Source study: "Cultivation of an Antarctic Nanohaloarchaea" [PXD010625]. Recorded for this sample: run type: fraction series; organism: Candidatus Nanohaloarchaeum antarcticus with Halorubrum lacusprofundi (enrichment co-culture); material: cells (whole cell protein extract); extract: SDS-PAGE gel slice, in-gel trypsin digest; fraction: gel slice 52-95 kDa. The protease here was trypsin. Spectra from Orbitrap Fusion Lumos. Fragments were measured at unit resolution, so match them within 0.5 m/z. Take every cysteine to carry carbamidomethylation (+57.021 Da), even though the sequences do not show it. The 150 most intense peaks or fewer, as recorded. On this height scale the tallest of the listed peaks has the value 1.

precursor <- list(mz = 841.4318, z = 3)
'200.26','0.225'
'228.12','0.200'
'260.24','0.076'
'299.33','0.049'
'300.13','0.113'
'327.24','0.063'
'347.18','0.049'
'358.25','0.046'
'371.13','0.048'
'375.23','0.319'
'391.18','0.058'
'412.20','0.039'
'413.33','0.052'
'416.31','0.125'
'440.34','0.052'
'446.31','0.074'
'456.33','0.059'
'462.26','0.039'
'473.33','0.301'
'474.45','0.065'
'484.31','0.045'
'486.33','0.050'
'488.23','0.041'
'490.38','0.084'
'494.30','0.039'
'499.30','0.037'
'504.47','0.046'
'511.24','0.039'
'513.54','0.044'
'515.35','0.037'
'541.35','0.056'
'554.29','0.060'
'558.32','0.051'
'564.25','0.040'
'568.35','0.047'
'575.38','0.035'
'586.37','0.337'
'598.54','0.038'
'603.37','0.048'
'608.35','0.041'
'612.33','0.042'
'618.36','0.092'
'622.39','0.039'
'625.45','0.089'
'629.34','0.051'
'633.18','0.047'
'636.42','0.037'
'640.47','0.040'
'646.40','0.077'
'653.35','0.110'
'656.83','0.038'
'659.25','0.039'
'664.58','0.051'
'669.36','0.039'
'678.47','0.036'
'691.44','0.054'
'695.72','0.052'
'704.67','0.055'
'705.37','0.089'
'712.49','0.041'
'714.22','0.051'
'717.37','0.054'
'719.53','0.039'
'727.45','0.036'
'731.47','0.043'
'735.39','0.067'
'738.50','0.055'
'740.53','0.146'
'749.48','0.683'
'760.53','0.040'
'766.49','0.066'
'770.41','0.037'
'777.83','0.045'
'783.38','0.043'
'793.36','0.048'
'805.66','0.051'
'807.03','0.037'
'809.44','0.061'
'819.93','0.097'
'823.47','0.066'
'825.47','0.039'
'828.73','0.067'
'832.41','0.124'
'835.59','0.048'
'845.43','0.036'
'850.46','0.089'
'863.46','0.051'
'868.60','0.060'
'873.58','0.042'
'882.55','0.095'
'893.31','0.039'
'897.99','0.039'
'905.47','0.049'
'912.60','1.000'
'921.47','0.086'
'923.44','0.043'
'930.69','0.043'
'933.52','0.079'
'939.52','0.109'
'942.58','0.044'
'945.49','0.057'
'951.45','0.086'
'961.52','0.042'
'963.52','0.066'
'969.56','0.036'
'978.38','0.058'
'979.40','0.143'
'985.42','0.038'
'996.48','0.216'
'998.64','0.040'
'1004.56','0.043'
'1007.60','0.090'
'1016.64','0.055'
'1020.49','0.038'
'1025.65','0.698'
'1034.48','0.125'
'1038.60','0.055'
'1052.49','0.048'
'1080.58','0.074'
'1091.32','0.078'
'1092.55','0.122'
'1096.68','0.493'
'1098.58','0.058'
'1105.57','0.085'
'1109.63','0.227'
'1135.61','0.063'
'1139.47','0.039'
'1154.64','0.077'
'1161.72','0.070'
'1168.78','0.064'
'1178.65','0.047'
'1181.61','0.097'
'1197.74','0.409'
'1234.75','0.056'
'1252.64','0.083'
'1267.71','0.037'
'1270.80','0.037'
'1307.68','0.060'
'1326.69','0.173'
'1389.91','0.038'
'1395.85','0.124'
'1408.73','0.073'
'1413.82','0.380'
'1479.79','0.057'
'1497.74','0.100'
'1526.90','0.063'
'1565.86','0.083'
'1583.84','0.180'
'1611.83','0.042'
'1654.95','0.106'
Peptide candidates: {"NLFAGDSYAGLSETALYYIGGVIK": "almost certain, 99%"}
PTMs: none
Molecular formula: C117H176N26O36
Monoisotopic mass: 2521.2741 Da
Mass error: -0.2 ppm
Matched intensity: 55%
Cleavages seen: 19 of 23
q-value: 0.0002
Precursor neutral mass: 2521.274 Da
Ions assigned:
200.26 a2
228.12 b2
260.24 y2
358.25 b3-NH3
375.23 b3
416.31 y4
446.31 b4
456.33 y5-NH3
473.33 y5
474.45 y5 13C
586.37 y6
618.36 b6
705.37 b7
731.47 y7-H2O
740.53 b15-H2O^2
749.48 y7
850.46 b8-H2O
912.60 y8
921.47 b9-H2O
939.52 b9
979.40 b10-NH3
996.48 b10
1007.60 y9-H2O
1025.65 y9
1092.55 b11-NH3
1096.68 y10
1109.63 b11
1197.74 y11
1326.69 y12
1413.82 y13
1497.74 b15
1526.90 y14
1565.86 y15-H2O
1583.84 y15
1654.95 y16